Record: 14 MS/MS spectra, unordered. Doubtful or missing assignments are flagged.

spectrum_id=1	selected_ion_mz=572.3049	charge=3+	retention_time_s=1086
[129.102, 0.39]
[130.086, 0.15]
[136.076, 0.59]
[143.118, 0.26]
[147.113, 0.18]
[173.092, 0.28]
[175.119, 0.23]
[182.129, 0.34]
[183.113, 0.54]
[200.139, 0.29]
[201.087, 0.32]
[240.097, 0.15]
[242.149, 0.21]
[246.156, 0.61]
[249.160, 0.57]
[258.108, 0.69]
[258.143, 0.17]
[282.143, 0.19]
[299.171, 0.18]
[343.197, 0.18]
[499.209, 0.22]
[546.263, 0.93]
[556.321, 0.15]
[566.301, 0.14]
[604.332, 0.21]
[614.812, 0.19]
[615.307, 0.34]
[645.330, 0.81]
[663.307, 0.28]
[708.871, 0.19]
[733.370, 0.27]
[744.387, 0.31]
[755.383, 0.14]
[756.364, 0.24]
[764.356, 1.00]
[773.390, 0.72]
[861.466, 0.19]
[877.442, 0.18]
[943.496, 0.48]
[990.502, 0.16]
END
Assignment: QVAGLQQEKESLQEK (prob. 99%)
Monoisotopic mass: 1713.8897 Da
Matched intensity: 27%
From protein: FYVE and coiled-coil domain-containing protein 1 (FYCO1, Q9BQS8)
Interpreted peaks:
y1-H2O	129.10
y1-NH3	130.09
y1	147.11
a2	200.14
int. AGL	242.15
y2-H2O	258.14
b3-NH3	282.14
b3	299.17
precursor-H2O+++	566.30
y5	604.33
y10-H2O++	614.81
y10-NH3++	615.31
y12++	708.87
y6	733.37
y13++	744.39
y7	861.47
y8	990.50

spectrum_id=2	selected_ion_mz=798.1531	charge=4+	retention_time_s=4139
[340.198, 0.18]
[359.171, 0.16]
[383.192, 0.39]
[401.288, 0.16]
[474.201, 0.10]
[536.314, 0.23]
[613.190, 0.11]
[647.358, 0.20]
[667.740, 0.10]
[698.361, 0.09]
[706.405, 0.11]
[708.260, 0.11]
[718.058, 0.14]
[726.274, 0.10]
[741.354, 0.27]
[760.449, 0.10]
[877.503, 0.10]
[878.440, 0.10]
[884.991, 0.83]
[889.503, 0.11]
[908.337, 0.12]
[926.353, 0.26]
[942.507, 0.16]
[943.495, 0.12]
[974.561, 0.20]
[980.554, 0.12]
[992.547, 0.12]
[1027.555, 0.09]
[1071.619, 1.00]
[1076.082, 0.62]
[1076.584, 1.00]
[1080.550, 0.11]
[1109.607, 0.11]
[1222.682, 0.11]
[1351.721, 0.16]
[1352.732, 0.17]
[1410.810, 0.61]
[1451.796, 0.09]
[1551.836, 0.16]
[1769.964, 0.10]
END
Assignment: C[Carbamidomethyl]YSDSLAEIPAVDPNFPNKPPLTFDIIR (prob. 90%)
Monoisotopic mass: 3188.5852 Da
Matched intensity: 72%
From protein: Protein polybromo-1 (PBRM1, Q86U86)
Interpreted peaks:
int. PNK	340.20
int. PNF	359.17
int. PAVD	383.19
y3	401.29
int. DPNF	474.20
y9++	536.31
b5	613.19
int. PNFPNK	698.36
b6-H2O	708.26
b6	726.27
y7	877.50
y15++	884.99
b8-H2O	908.34
b8	926.35
y16++	942.51
y8	974.56
y18++	1027.56
y9	1071.62
y19++	1076.08
y19++ M+1	1076.58
y12	1410.81

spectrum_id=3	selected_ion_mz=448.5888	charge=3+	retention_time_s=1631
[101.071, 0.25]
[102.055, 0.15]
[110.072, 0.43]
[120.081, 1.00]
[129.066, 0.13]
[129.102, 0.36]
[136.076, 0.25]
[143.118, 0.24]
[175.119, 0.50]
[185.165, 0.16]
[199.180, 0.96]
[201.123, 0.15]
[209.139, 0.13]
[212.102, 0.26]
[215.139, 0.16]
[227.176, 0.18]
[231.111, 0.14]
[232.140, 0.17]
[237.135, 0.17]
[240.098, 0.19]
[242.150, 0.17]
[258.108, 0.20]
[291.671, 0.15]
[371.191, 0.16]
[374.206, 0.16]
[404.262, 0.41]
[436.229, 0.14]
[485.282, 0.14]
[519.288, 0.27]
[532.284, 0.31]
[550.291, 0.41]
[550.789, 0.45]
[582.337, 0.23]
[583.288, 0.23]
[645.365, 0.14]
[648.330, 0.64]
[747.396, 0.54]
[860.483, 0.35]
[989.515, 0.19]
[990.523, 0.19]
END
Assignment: LLQELVEDKTR (prob. 99%)
Monoisotopic mass: 1342.7456 Da
Matched intensity: 52%
From protein: Activating molecule in BECN1-regulated autophagy protein 1 (AMBRA1, Q9C0C7)
Interpreted peaks:
immonium Q	101.07
immonium E	102.06
y1	175.12
a2	199.18
b2	227.18
int. QE-H2O	240.10
int. LQ	242.15
int. QE	258.11
int. LQE	371.19
y6++	374.21
y3	404.26
y4	519.29
y9-H2O++	550.29
y9-NH3++	550.79
y5	648.33
y6	747.40
y7	860.48

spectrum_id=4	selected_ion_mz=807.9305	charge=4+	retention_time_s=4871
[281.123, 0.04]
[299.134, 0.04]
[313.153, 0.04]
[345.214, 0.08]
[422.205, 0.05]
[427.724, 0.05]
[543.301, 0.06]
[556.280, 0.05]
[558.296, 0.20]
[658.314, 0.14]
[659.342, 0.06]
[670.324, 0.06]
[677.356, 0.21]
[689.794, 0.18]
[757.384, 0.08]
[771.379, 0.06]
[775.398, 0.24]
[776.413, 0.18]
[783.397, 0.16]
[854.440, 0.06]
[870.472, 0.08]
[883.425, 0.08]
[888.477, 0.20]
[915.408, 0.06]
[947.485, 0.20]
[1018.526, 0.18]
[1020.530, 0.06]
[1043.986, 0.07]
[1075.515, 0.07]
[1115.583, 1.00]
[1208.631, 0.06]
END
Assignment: DVGFGSLVIPGGSVASNLATSALPAGNVFNAPTK (prob. 60%)
Interpreted peaks:
int. PGGS	299.13
y3	345.21
y11++	558.30
b7-H2O	658.31
y6-H2O	659.34
y6	677.36
b8-H2O	757.38
b8	775.40
b9-H2O	870.47
b9	888.48
y9	947.49
y10	1018.53
y11	1115.58

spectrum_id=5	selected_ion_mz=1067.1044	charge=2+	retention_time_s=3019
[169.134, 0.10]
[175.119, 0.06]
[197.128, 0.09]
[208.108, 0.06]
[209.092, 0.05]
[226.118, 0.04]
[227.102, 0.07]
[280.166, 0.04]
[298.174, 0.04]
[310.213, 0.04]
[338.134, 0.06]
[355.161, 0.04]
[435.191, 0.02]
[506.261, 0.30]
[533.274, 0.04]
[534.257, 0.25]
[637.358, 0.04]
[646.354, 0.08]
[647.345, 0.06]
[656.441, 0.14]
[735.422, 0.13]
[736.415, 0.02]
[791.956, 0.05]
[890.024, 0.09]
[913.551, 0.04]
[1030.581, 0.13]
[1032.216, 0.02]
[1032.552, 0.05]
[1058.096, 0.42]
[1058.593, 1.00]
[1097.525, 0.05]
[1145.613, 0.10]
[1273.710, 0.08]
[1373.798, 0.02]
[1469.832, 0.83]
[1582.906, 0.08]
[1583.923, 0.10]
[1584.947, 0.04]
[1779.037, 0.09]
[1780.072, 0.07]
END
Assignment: QPEPVIPVKDATSDLAIIAR (prob. 90%)
Monoisotopic mass: 2132.1841 Da
Matched intensity: 84%
From protein: Pre-mRNA-splicing factor ATP-dependent RNA helicase PRP16 (DHX38, Q92620)
Interpreted peaks:
int. PV-CO	169.13
y1	175.12
int. PV	197.13
b2-H2O	208.11
b2-NH3	209.09
b2	226.12
int. PE	227.10
int. PVI	310.21
b3-NH3	338.13
b3	355.16
b4-NH3	435.19
b5-H2O	533.27
b5-NH3	534.26
y12++	637.36
b6-H2O	646.35
b6-NH3	647.35
y6	656.44
y14++	735.42
y15++	791.96
y17++	890.02
y10	1030.58
precursor-H2O++	1058.10
precursor-NH3++	1058.59
y11	1145.61
y12	1273.71
y14	1469.83
y15	1582.91
y17	1779.04

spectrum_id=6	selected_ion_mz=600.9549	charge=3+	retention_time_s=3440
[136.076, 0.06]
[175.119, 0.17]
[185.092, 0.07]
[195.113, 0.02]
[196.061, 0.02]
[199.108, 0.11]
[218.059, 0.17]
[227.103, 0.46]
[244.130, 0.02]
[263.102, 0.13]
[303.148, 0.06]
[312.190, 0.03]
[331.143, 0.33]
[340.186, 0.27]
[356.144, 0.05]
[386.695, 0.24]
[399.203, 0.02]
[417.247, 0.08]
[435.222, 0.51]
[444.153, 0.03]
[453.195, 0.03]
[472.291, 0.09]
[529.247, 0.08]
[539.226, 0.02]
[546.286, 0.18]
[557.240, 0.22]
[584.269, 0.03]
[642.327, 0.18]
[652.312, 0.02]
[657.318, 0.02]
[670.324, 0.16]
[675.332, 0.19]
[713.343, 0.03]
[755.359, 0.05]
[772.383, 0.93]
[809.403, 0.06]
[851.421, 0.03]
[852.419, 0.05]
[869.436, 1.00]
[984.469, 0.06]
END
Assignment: C[Carbamidomethyl]GLPEIFDPPEELER (prob. 99%)
Monoisotopic mass: 1799.8400 Da
Matched intensity: 92%
From protein: NAD-dependent protein deacylase sirtuin-6 (SIRT6, Q8N6T7)
Interpreted peaks:
y1	175.12
int. PP	195.11
int. PE-CO	199.11
b2	218.06
int. PE	227.10
int. FD	263.10
a3	303.15
b3	331.14
int. LPE	340.19
int. PEE	356.14
y6++	386.70
y3	417.25
y7++	435.22
int. PPEE	453.20
a5	529.25
b5-H2O	539.23
y4	546.29
b5	557.24
a6	642.33
b6-H2O	652.31
y5-H2O	657.32
b6	670.32
y5	675.33
y6-NH3	755.36
y6	772.38
y7-H2O	851.42
y7	869.44
y8	984.47

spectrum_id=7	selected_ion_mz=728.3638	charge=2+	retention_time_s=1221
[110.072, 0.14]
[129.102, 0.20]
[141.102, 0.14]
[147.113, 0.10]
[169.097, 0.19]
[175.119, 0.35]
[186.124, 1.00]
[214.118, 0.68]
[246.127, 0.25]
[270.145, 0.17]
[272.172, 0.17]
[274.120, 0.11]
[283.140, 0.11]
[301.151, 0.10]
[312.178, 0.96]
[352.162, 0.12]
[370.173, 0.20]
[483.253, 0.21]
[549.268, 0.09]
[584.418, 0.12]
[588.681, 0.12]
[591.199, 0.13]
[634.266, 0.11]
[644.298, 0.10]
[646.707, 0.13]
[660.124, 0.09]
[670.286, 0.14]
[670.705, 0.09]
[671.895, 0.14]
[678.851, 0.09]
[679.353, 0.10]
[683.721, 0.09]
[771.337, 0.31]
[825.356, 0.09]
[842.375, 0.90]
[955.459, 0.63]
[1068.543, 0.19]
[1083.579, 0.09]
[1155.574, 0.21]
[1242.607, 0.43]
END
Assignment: NVSSLIATNEDHR (prob. 99%)
Monoisotopic mass: 1454.7114 Da
Matched intensity: 69%
From protein: Adenomatous polyposis coli protein (APC, P25054)
Interpreted peaks:
immonium H	110.07
y1	175.12
a2	186.12
b2	214.12
b3-H2O	283.14
b3	301.15
y2	312.18
b4-H2O	370.17
b5-H2O	483.25
y5	670.29
y6	771.34
y7-NH3	825.36
y7	842.38
y8	955.46
y9	1068.54
y10	1155.57
y11	1242.61

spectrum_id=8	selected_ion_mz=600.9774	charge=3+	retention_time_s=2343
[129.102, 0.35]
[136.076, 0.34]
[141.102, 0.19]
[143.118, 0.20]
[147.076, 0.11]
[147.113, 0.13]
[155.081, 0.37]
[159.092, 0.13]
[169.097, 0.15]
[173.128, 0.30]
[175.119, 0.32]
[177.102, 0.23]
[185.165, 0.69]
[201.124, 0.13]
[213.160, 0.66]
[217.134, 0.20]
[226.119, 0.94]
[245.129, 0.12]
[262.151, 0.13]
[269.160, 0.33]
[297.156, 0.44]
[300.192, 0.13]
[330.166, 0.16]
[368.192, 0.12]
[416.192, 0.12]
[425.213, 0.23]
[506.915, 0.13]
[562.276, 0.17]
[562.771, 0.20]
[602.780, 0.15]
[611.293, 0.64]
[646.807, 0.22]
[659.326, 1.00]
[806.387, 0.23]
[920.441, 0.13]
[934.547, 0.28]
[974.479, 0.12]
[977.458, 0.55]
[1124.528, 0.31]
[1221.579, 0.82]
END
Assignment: VLAPGAAPFGNFPHYSR (prob. 99%)
Monoisotopic mass: 1799.9107 Da
Matched intensity: 78%
From protein: RNA 5'-monophosphate methyltransferase (BCDIN3D, Q7Z5W3)
Interpreted peaks:
immonium Y	136.08
int. AP-CO	141.10
int. PG	155.08
int. AP	169.10
y1	175.12
a2	185.17
b2	213.16
int. PF-CO	217.13
int. APG	226.12
int. PF	245.13
y2	262.15
int. APGA	297.16
y5++	330.17
int. PFGN	416.19
y3	425.21
y4	562.28
y9++	562.77
y10-NH3++	602.78
y10++	611.29
y11++	646.81
y5	659.33
y6	806.39
y7	920.44
y8	977.46
y9	1124.53
y10	1221.58

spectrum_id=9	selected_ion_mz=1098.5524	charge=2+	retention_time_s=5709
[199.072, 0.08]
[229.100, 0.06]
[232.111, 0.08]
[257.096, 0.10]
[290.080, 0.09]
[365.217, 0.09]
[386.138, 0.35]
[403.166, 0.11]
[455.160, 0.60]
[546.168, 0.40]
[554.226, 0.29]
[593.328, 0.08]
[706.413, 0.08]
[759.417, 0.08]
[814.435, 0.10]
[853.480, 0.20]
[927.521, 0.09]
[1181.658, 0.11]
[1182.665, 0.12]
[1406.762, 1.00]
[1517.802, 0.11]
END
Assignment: C[Carbamidomethyl]IEC[Carbamidomethyl]VQPQSLQFIIDAFK (prob. 90%)
Monoisotopic mass: 2195.0755 Da
Matched intensity: 47%
Interpreted peaks:
int. EC[Carbamidomethyl]	290.08
y3	365.22
b3	403.17
y5	593.33
y6	706.41
y7	853.48
y10	1181.66
y10 M+1	1182.67
y12	1406.76
y13-NH3	1517.80

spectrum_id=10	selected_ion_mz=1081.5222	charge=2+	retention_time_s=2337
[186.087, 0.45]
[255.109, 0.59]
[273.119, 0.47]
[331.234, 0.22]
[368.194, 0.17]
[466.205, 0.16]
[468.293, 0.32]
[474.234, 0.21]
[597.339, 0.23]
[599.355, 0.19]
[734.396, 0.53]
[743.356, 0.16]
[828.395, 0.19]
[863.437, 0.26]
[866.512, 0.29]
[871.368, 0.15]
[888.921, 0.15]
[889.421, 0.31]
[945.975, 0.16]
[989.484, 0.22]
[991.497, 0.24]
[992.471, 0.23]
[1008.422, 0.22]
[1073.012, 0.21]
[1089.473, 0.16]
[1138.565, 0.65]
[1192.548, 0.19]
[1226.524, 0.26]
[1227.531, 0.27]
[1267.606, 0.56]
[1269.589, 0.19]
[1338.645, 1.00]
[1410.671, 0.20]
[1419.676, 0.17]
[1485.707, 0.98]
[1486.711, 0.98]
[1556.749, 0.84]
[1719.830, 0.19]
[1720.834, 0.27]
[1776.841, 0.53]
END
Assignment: GQSLGYAFAEFQEHEHALK (prob. 99%)
Monoisotopic mass: 2161.0229 Da
Matched intensity: 72%
From protein: RNA-binding protein 28 (RBM28, Q9NW13)
Interpreted peaks:
b2	186.09
b3-H2O	255.11
b3	273.12
y3	331.23
b4-H2O	368.19
y4	468.29
y5	597.34
y6	734.40
y12++	743.36
y7	863.44
y15++	888.92
y15++ M+1	889.42
y8	991.50
precursor-NH3++	1073.01
y9	1138.57
y10	1267.61
y11	1338.65
y12	1485.71
y12 M+1	1486.71
y13	1556.75
y15	1776.84

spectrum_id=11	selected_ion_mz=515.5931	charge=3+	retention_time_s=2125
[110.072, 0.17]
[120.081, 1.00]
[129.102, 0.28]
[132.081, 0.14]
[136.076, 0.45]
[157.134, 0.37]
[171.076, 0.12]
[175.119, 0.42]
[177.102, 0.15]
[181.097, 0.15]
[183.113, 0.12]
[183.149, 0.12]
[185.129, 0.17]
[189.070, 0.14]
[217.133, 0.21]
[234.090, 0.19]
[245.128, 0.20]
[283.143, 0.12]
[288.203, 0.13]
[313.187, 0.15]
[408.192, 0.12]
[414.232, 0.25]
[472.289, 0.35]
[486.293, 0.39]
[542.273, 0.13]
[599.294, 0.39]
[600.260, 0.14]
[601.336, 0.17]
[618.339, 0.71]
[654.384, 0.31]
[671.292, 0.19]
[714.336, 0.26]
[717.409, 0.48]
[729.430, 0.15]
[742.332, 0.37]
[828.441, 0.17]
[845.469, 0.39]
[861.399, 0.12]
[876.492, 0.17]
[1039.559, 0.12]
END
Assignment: C[Carbamidomethyl]TPFYFKEPSLR (prob. 99%)
Monoisotopic mass: 1543.7493 Da
Matched intensity: 32%
From protein: Shugoshin 2 (SGO2, Q562F6)
Interpreted peaks:
immonium F	120.08
immonium Y	136.08
y1	175.12
a2	234.09
y2	288.20
int. PFY	408.19
y4	472.29
y5	601.34
y6	729.43
y7	876.49
y8	1039.56

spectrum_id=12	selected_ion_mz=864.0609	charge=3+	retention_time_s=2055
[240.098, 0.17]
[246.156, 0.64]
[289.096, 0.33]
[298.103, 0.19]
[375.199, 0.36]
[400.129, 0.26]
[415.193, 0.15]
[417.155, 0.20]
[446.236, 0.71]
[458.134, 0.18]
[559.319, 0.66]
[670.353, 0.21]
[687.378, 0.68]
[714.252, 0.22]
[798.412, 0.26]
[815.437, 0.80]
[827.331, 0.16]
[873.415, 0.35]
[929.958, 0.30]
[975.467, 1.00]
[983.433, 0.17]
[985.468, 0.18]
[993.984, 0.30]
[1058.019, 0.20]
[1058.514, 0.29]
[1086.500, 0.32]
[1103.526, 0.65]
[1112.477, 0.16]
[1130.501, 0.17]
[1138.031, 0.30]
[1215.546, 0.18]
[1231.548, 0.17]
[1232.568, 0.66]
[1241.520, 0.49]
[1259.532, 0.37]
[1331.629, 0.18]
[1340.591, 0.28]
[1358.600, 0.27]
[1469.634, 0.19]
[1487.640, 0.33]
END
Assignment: EGEC[Carbamidomethyl]QQLREEVEQC[Carbamidomethyl]QQLAEAR (prob. 99%)
Monoisotopic mass: 2589.1548 Da
Matched intensity: 94%
From protein: FYVE and coiled-coil domain-containing protein 1 (FYCO1, Q9BQS8)
Interpreted peaks:
y2	246.16
int. C[Carbamidomethyl]Q	289.10
b3-H2O	298.10
y3	375.20
int. REE	415.19
int. C[Carbamidomethyl]QQ	417.16
y4	446.24
b4-H2O	458.13
y5	559.32
y6-NH3	670.35
y6	687.38
b6-H2O	714.25
y7-NH3	798.41
y7	815.44
b7-H2O	827.33
y14++	873.42
y15++	929.96
y8	975.47
b8-H2O	983.43
y16-NH3++	985.47
y16++	993.98
y17++	1058.02
y17++ M+1	1058.51
y9-NH3	1086.50
y9	1103.53
b9-H2O	1112.48
y18++	1138.03
y10-NH3	1215.55
y10	1232.57
b10-H2O	1241.52
b10	1259.53
y11	1331.63
b11-H2O	1340.59
b11	1358.60
b12-H2O	1469.63
b12	1487.64

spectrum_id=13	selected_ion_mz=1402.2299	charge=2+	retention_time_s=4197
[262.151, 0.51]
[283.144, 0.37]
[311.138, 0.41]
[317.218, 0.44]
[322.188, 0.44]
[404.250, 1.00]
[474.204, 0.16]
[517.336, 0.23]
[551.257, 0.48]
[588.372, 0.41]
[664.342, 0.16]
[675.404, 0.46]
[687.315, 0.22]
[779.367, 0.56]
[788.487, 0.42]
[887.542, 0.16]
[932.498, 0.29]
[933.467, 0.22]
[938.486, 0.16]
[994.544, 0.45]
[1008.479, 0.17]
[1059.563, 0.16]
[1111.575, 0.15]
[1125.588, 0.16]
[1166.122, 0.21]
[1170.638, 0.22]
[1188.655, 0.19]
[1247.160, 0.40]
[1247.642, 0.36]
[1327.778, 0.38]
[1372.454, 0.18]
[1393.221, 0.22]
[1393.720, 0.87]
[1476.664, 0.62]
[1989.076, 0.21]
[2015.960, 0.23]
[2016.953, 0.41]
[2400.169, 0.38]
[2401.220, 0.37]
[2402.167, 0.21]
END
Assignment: FYYNVESC[Carbamidomethyl]GSLRPETIVLSALSGLK (prob. 99%)
Monoisotopic mass: 2802.4262 Da
Matched intensity: 62%
From protein: DNA-directed RNA polymerase II subunit RPB3 (POLR2C, P19387)
Interpreted peaks:
a2	283.14
b2	311.14
y3	317.22
y4	404.25
b3	474.20
y5	517.34
y6	588.37
y7	675.40
b5	687.32
y8	788.49
y9	887.54
y19++	994.54
b17++	1008.48
y23++	1247.16
y13	1327.78
precursor-H2O++	1393.22
precursor-NH3++	1393.72
b12	1476.66
b17	2015.96
b17 M+1	2016.95
b21	2400.17

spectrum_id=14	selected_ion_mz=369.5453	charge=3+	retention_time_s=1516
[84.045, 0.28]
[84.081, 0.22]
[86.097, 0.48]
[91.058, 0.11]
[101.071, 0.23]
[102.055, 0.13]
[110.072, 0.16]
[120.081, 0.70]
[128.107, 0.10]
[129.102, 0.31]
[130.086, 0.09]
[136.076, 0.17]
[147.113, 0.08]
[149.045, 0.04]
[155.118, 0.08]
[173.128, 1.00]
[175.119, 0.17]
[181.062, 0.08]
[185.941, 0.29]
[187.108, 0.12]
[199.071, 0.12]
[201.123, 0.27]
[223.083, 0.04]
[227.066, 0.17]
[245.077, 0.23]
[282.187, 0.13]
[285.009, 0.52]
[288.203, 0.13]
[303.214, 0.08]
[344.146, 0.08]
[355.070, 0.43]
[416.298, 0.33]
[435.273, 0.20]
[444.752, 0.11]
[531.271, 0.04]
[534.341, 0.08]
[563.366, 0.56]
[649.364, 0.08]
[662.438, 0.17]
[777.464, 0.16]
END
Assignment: TVEDVFLRK (prob. 99%)
Monoisotopic mass: 1105.6132 Da
Matched intensity: 63%
From protein: Small ribosomal subunit protein uS3m (MRPS24, Q96EL2)
Interpreted peaks:
immonium E-H2O	84.05
immonium K-NH3	84.08
immonium L/I	86.10
immonium E	102.06
immonium F	120.08
y1-H2O	129.10
y1-NH3	130.09
y1	147.11
a2	173.13
b2	201.12
int. ED-H2O	227.07
int. ED	245.08
y4++	282.19
y2	303.21
int. VED	344.15
y3	416.30
y7-H2O++	444.75
y4	563.37
y5	662.44
y6	777.46

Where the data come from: Taxonomy: Homo sapiens. Conditions of this sample: strain: HEK293T; material: cells; treatment: paclitaxel (mitotic arrest); time: mitosis; medium: DMEM with 10% fetal bovine serum; extract: anti-FLAG immunoprecipitation, in-gel digest. Enzyme: trypsin. Mass spectrometer: Q Exactive HF. Fragmentation method: HCD.